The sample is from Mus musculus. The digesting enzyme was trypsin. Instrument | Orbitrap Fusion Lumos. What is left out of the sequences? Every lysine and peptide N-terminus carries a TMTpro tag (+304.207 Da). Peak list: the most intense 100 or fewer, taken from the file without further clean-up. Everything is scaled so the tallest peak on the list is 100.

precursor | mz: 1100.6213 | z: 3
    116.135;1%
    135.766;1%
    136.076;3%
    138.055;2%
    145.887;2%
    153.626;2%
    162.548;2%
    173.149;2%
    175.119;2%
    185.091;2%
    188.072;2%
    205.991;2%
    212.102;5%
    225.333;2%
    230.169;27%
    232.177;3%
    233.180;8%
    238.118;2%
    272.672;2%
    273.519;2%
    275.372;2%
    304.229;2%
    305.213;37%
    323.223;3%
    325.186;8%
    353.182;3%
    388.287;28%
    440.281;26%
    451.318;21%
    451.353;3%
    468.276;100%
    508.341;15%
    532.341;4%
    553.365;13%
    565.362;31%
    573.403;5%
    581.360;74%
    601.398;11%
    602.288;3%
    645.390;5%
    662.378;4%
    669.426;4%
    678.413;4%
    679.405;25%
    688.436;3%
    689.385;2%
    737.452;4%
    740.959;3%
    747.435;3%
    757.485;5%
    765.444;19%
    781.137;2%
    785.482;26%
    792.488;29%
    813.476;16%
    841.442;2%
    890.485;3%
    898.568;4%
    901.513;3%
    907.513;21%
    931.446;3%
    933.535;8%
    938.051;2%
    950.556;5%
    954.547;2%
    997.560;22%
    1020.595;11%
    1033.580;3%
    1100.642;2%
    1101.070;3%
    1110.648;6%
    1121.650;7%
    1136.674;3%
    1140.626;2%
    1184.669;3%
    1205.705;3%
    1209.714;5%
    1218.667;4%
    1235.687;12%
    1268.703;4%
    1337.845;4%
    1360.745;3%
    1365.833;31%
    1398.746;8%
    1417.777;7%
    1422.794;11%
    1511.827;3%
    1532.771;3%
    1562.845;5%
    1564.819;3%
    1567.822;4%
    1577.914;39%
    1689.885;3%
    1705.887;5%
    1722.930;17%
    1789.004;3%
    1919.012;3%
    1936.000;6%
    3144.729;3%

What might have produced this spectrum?
YLPSPAKPDPNLYNTLDLNGGK
Assignment confidence: confident
Next best: nothing close

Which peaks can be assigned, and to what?
451.32 [y1], 508.34 [y2], 565.36 [y3], 679.41 [y4], 792.49 [y5], 907.51 [y6], 1020.60 [y7], 1121.65 [y8], 1235.69 [y9], 1398.75 [y10], 1511.83 [y11], 1722.93 [y13], 468.28 [b1], 581.36 [b2], 678.41 [b3], 765.44 [b4], 933.54 [b6], 1365.83 [b7], 1577.91 [b9], 1789.00 [b11], 1140.63 [b15++], 662.38 [y4-NH3], 890.49 [y6-NH3], 1218.67 [y9-NH3], 747.44 [b4-H2O], 440.28 [a1], 553.37 [a2], 737.45 [a4], 1337.85 [a7], 185.09 [int PS], 212.10 [int PN], 325.19 [int PNL], 353.18 [int PSPA], 601.40 [int PAK], 602.29 [int PNLYN], 645.39 [int KPD], 785.48 [int PSPAK], 813.48 [int PAKPD], 136.08 [immonium Y], 305.21 [intact tag]